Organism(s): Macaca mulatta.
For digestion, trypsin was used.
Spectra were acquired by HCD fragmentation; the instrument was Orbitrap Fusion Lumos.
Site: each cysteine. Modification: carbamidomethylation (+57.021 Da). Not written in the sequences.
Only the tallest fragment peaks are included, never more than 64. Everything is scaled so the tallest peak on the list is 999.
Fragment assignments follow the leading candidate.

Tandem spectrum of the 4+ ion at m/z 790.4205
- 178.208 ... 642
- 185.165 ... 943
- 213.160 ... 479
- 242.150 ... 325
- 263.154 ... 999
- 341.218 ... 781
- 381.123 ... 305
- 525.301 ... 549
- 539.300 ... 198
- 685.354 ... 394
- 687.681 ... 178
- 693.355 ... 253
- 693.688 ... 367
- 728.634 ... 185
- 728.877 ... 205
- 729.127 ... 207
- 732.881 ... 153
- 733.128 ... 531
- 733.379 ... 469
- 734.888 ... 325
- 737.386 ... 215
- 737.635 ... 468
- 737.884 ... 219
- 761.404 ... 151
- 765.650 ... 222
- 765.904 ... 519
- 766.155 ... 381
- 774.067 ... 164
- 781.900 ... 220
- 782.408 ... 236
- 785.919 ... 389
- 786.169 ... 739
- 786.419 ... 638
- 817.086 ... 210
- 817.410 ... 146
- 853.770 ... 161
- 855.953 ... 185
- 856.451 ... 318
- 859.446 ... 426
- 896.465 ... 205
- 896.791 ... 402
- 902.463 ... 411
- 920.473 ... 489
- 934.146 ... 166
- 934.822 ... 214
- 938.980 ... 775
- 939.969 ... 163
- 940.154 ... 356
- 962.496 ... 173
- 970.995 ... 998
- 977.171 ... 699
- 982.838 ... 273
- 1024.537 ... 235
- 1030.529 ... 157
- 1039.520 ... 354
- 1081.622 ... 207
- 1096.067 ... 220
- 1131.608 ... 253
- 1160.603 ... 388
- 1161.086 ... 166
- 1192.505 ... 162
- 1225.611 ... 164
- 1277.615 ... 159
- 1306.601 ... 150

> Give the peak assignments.
y4(2+) at 263.154, y16(2+) at 970.995, a2 at 185.165, b3 at 341.218, parent-NH3(4+) at 786.169, parent-NH3(4+) M+1 at 786.419, y4 at 525.301, y26(4+) M+1 at 765.904, y15(2+) at 920.473, b2 at 213.160, y25(4+) M+1 at 737.635, y22(3+) at 859.446, y23(3+) at 902.463, y11(2+) at 685.354, parent-H2O(4+) at 785.919, y26(4+) M+2 at 766.155, y17(3+) M+1 at 693.688, y24(3+) at 940.154, y17(2+) at 1039.520, y12(2+) at 734.888, internal-LQ at 242.150, y14(2+) M+1 at 856.451, y25(3+) at 982.838, y17(3+) at 693.355, y26(4+) at 765.650, y18(2+) at 1096.067, y25(4+) M+2 at 737.884, y25(4+) at 737.386, b10 at 1081.622, y9(2+) at 539.300, y14(2+) at 855.953, y17-H2O(2+) at 1030.529

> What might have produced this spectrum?
1) VLQIEKEGAIHTEELVYELNPLDHRGR | 99%